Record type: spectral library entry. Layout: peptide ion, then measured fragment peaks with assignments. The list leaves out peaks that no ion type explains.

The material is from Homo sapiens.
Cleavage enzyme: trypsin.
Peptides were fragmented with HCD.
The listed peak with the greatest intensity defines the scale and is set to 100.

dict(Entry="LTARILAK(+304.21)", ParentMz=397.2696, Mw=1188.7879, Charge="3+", peak_mz=[442.274, 522.357, 414.279, 221.640, 451.321, 635.442, 555.358, 305.215, 278.183, 527.364, 748.528, 668.438], i=[100, 43, 25, 24, 19, 14, 12, 9, 4, 4, 2, 1], ion=["b4", "y2", "a4", "b4 2+", "y1", "y3", "b5", "intact tag", "b5 2+", "a5", "y4", "b6"])
Probability correct: 90%